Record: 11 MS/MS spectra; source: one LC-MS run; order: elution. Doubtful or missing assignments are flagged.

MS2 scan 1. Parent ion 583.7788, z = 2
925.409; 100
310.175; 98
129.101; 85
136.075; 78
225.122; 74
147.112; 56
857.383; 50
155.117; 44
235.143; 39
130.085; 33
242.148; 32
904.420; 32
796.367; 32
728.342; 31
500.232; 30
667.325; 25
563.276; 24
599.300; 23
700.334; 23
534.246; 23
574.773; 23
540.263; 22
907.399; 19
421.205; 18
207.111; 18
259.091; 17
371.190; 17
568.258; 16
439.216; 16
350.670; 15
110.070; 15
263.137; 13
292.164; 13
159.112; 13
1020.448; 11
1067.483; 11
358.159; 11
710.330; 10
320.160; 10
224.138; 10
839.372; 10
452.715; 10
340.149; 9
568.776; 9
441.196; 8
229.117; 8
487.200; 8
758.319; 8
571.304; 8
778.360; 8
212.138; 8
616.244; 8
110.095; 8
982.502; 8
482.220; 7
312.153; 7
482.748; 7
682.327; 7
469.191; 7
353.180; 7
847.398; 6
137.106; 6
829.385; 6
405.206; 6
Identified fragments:
147.112,y1
310.175,y2
439.216,y3
568.258,y4
667.325,y5
796.367,y6
925.409,y7
242.148,b2
371.190,b3
500.232,b4
599.300,b5
728.342,b6
857.383,b7
1020.448,b8
129.101,y1-H2O
130.085,y1-NH3
292.164,y2-H2O
421.205,y3-H2O
778.360,y6-H2O
907.399,y7-H2O
224.138,b2-H2O
225.122,b2-NH3
353.180,b3-H2O
482.220,b4-H2O
710.330,b6-H2O
839.372,b7-H2O
571.304,a5
829.385,a7
574.773,precursor-H2O^2+
229.117,int EV
259.091,int EE
340.149,int EEV-H2O
358.159,int EEV
487.200,int EEVE
136.075,imm. Y
Possible sequences:
  [Delta:H(2)C(2)]-SKEEVEEYK (0.90)
Monoisotopic mass: 1165.5503 Da | Precursor error: -6.2 ppm

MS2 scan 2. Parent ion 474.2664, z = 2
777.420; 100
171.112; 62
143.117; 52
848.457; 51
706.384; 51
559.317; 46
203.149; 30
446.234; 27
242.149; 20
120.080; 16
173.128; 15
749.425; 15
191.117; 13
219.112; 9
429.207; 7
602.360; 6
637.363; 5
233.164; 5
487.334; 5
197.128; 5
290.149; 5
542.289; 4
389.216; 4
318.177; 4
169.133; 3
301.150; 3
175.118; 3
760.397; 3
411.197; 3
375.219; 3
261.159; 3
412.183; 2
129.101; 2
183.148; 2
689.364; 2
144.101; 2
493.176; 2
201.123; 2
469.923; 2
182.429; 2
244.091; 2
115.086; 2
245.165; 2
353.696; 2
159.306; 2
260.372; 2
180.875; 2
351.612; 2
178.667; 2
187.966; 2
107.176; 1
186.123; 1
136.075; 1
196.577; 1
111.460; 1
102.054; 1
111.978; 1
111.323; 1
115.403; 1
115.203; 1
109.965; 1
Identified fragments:
203.149,y1
318.177,y2
446.234,y3
559.317,y4
706.384,y5
353.696,y5^2+
777.420,y6
848.457,y7
171.112,b2
242.149,b3
389.216,b4
186.123,y1-NH3
301.150,y2-NH3
429.207,y3-NH3
542.289,y4-NH3
689.364,y5-NH3
760.397,y6-NH3
143.117,a2
191.117,int AF-CO
219.112,int AF
233.164,int FL-CO
244.091,int QD
261.159,int FL
290.149,int AAF
120.080,imm. F
Possible sequences:
  VAAFLQDR[Dimethyl] (0.90)
Chemical formula: C43H70N12O12 | Monoisotopic mass: 946.5236 Da | Precursor error: -5.7 ppm

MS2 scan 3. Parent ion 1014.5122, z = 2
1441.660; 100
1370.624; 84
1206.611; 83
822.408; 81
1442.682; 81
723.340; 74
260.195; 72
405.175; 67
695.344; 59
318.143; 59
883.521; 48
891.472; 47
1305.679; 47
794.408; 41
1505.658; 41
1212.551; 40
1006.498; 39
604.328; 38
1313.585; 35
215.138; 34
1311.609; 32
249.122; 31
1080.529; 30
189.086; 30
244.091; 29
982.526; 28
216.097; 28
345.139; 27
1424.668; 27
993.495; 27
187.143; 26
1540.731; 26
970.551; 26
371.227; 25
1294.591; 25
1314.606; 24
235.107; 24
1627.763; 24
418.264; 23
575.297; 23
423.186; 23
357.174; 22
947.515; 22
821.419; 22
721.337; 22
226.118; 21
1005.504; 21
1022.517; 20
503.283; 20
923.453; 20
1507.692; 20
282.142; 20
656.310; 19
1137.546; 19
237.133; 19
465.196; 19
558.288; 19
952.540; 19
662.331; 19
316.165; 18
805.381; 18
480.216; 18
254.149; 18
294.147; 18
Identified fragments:
260.195,y2
503.283,y4
604.328,y5
891.472,y8
1006.498,y9
1206.611,y11
1305.679,y12
723.340,b6
822.408,b7
923.453,b8
1022.517,b9
1137.546,b10
1311.609,b12
656.310,b12^2+
371.227,y3-H2O
226.118,b2-H2O
805.381,b7-NH3
1294.591,b12-NH3
695.344,a6
794.408,a7
1005.504,precursor-H2O^2+
345.139,int TNE
357.174,int NEL
480.216,int NN[Deamidated]LH
Possible sequences:
  DKNN[Deamidated]LHVTVDSSITNELK (0.55)
  DKN[Deamidated]NLHVTVDSSITNELK (0.40)
The site of the modification is ambiguous.

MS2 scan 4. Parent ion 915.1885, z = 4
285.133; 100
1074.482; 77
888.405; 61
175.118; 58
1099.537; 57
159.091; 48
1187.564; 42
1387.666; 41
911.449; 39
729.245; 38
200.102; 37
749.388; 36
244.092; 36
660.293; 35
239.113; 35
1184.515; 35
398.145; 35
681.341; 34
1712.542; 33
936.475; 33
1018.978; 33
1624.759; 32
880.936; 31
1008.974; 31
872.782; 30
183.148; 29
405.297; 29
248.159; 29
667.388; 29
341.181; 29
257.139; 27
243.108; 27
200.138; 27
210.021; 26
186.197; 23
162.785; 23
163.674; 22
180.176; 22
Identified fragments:
248.159,y2
888.405,y8
1074.482,y9
1187.564,y10
200.102,b3
243.108,int AGN
159.091,imm. W
Possible sequences:
  AAGNYAAQFYPTNLANKDGFQQVIWTDDATHTK as its M+1 isotope (0.55)
  something else (0.45)

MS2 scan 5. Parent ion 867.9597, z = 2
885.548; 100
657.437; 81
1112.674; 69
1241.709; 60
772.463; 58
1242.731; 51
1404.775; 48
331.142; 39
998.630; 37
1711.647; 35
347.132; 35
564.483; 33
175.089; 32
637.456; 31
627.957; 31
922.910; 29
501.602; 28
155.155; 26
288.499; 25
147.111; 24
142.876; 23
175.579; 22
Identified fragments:
657.437,y5
772.463,y6
885.548,y7
998.630,y8
1112.674,y9
1241.709,y10
1404.775,y11
331.142,b3
175.089,a2
Possible sequences:
  MAQYENLLDVLNK[Dimethyl]R (0.70)
  MAQYENLLDVLNKR[Dimethyl] (0.15)
  something else (0.15)
The site of the modification is ambiguous.

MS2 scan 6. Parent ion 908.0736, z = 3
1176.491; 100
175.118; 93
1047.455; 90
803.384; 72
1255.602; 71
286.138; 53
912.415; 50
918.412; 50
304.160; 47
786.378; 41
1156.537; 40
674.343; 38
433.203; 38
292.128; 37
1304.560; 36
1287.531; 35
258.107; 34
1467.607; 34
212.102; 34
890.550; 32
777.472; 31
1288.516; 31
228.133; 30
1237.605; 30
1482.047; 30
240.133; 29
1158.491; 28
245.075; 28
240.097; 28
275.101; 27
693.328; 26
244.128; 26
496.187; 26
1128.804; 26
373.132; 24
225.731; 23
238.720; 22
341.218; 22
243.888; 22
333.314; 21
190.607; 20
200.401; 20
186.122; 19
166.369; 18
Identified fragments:
175.118,y1
304.160,y2
433.203,y3
674.343,y5
803.384,y6
918.412,y7
1047.455,y8
1176.491,y9
1304.560,y10
1467.607,y11
286.138,b3
912.415,b8
1156.537,b10
1255.602,b11
1158.491,y9-H2O
1287.531,y10-NH3
240.097,int QE-H2O
245.075,int ED
258.107,int QE
292.128,int YQ
373.132,int DEQ
Possible sequences:
  DGLIW[Oxidation]SHSPFVYQEEDEQIEER (0.60)
  DGLIWSH[Oxidation]SPFVYQEEDEQIEER (0.10)
  something else (0.30)
The site of the modification is ambiguous.

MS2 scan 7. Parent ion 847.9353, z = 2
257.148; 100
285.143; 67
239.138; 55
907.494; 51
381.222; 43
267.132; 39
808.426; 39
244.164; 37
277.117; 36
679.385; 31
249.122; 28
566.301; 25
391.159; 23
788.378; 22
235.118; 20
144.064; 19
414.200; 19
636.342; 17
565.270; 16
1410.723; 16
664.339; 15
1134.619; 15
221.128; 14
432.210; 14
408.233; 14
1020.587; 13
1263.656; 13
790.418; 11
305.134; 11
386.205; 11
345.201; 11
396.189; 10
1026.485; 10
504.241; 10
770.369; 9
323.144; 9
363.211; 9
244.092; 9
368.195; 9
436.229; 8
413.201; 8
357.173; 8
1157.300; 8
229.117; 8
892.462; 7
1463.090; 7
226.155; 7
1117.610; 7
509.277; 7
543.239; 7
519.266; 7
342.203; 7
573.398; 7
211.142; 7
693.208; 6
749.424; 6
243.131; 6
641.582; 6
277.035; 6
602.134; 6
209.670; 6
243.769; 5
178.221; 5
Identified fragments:
244.164,y2
381.222,y3
509.277,y4
566.301,y5
679.385,y6
808.426,y7
907.494,y8
1020.587,y9
1134.619,y10
1263.656,y11
1410.723,y12
285.143,b2
432.210,b3
788.378,b6
226.155,y2-H2O
363.211,y3-H2O
790.418,y7-H2O
267.132,b2-H2O
414.200,b3-H2O
543.239,b4-H2O
770.369,b6-H2O
144.064,a1
257.148,a2
229.117,int VE
235.118,int HP
243.131,int EL
244.092,int EN
249.122,int FE-CO
277.117,int FE
323.144,int GQH
357.173,int ENL
391.159,int FEN
436.229,int LGQH
504.241,int LFEN
Possible sequences:
  [Acetyl]-ELFENLVELGQHPK (0.40)
  something else (0.60)

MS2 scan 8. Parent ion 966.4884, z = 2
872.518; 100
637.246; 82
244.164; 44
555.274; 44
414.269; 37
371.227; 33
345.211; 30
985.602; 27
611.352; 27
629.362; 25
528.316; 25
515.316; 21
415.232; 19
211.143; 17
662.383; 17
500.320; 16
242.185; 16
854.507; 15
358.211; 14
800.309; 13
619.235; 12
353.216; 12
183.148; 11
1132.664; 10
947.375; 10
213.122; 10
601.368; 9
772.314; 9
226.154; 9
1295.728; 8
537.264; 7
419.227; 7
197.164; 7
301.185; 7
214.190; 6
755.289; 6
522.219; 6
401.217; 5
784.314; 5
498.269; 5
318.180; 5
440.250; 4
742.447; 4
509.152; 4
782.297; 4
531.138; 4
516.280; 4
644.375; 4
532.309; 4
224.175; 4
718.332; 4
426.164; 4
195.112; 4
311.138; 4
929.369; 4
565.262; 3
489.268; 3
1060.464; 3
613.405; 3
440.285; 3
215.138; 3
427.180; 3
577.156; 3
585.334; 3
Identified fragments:
244.164,y2
345.211,y3
515.316,y5
662.383,y6
872.518,y8
985.602,y9
1132.664,y10
1295.728,y11
242.185,b2
371.227,b3
522.219,b4
637.246,b5
800.309,b6
947.375,b7
1060.464,b8
226.154,y2-H2O
440.285,y4-H2O
644.375,y6-H2O
854.507,y8-H2O
224.175,b2-H2O
353.216,b3-H2O
619.235,b5-H2O
782.297,b6-H2O
929.369,b7-H2O
214.190,a2
772.314,a6
183.148,int IP-CO
211.143,int IP
215.138,int LT
311.138,int YF
318.180,int LFG
358.211,int FIP
415.232,int PLFG
419.227,int FGLT
426.164,int DYF
509.152,int IEC[Trioxidation]D
528.316,int PLFGL
577.156,int C[Trioxidation]DYF
629.362,int PLFGLT
Possible sequences:
  KIEC[Trioxidation]DYFIPLFGLTPK (0.90)
Chemical formula: C91H138N18O26S | Monoisotopic mass: 1930.9750 Da | Precursor error: -6.6 ppm

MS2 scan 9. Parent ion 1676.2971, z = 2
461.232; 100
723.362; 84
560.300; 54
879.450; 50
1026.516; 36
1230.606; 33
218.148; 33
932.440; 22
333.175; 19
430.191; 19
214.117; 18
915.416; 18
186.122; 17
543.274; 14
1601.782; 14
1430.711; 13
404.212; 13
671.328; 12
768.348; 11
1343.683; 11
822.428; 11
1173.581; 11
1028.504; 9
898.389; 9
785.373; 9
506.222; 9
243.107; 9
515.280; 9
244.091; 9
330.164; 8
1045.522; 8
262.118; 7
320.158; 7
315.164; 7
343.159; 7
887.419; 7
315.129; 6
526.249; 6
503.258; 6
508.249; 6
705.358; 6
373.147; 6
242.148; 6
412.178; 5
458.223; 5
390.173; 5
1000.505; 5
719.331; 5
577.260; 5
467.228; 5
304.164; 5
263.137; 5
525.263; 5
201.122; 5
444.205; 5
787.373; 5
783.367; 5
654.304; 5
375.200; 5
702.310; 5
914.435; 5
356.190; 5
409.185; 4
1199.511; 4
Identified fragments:
218.148,y2
333.175,y3
404.212,y4
461.232,y5
560.300,y6
723.362,y7
822.428,y8
879.450,y9
1026.516,y10
1173.581,y11
1230.606,y12
1343.683,y13
1430.711,y14
1601.782,y16
214.117,b2
315.164,b3
430.191,b4
543.274,b5
671.328,b6
785.373,b7
932.440,b8
1045.522,b9
201.122,y2-NH3
444.205,y5-NH3
705.358,y7-H2O
412.178,b4-H2O
525.263,b5-H2O
526.249,b5-NH3
654.304,b6-NH3
768.348,b7-NH3
914.435,b8-H2O
915.416,b8-NH3
1028.504,b9-NH3
186.122,a2
515.280,a5
242.148,int LQ
243.107,int QN
244.091,int GAD
262.118,int NF
263.137,int VY
304.164,int FGV
315.129,int GADA
320.158,int GVY
330.164,int TDL
343.159,int VGAD
356.190,int LQN
375.200,int NFL
390.173,int QNF
409.185,int GFFG
458.223,int TDLQ
467.228,int FGVY
503.258,int LQNF
Possible sequences:
  NVTDLQNFLTEM[Oxidation]QAQGNSLGFFGVYVGADAK as its M+1 isotope (0.98)
Chemical formula: C148H224N38O49S | Monoisotopic mass: 3349.5925 Da

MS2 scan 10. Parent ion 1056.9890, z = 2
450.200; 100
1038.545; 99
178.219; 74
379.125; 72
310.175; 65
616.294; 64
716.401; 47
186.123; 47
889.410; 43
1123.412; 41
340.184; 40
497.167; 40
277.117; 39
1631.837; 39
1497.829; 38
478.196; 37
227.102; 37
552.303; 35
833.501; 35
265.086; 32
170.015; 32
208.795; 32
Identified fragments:
310.175,y2
552.303,y4
1038.545,y8
265.086,b2
379.125,b3
478.196,b4
450.200,a4
340.184,int PEL
616.294,int PELFE
Possible sequences:
  LC[Trioxidation]NVYGETFPELFEIYK (0.40)
  something else (0.60)

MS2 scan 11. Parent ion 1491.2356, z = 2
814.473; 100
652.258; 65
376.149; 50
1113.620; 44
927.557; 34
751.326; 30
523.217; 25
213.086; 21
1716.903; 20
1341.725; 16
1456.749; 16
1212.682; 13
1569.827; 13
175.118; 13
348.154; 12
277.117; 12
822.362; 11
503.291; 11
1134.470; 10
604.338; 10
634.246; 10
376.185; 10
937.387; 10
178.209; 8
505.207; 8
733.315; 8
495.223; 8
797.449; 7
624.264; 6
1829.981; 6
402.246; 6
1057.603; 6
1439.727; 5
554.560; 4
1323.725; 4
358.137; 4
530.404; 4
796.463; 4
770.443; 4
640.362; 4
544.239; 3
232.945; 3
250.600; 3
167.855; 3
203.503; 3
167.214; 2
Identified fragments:
175.118,y1
402.246,y3
503.291,y4
604.338,y5
814.473,y7
927.557,y8
1113.620,y10
1212.682,y11
1341.725,y12
1456.749,y13
1569.827,y14
1716.903,y15
1829.981,y16
213.086,b2
376.149,b3
523.217,b4
652.258,b5
751.326,b6
822.362,b7
937.387,b8
796.463,y7-H2O
797.449,y7-NH3
1323.725,y12-H2O
1439.727,y13-NH3
358.137,b3-H2O
505.207,b4-H2O
634.246,b5-H2O
733.315,b6-H2O
1134.470,b11-H2O
348.154,a3
495.223,a4
624.264,a5
277.117,int FE
376.185,int FEV
640.362,int PLTTQV
Possible sequences:
  [Delta:H(2)C(2)]-EGYFEVADGGTIFLDEVGELPLTTQVR (0.90)
Monoisotopic mass: 2980.4706 Da | Precursor error: -4.7 ppm

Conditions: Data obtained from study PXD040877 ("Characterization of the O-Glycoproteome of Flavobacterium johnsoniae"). The specimen is from Flavobacterium johnsoniae UW101. Experimental condition: strain: UW101; material: soluble fraction; extract: SDS-PAGE gel bands, trypsin digest. Digested with trypsin. Acquisition was done on Orbitrap Fusion Lumos.